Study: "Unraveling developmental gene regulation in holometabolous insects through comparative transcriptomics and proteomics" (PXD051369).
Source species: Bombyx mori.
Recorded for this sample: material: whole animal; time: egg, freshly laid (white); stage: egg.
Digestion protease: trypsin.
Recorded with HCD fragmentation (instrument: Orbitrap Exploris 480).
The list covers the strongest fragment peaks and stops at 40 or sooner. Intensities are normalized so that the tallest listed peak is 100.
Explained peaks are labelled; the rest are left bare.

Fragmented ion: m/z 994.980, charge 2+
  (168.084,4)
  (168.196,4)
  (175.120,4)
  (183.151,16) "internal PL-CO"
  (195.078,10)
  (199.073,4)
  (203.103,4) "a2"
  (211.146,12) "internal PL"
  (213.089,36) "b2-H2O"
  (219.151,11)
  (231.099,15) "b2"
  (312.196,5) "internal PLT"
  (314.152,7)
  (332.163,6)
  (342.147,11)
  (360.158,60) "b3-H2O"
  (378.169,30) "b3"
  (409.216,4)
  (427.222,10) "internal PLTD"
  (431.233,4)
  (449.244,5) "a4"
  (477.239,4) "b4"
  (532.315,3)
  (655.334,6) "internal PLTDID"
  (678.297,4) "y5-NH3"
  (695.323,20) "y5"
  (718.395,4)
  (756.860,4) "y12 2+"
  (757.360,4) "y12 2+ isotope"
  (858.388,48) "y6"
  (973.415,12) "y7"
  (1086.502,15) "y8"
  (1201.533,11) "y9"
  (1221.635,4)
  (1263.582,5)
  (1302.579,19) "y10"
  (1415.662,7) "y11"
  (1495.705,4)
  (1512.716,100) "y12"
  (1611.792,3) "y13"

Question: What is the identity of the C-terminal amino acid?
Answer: That is glutamate (E).

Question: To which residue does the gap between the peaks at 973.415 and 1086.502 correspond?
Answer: The spacing of 113.087 matches leucine or isoleucine (L/I), whose residue mass is 113.084.

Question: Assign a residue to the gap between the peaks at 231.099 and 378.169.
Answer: gap=147.070; residue=phenylalanine (F); residue mass=147.068

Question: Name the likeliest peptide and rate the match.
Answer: ETFVPLTDIDYPYMRE (highly likely)

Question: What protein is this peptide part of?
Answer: Multifunctional fusion protein (101741966, A0A8R1WLM8), residues 550 to 565.

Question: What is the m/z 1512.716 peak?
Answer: That's y12 at m/z 1512.716, in other words the last 12 residues (PLTDIDYPYMRE), charge 1+.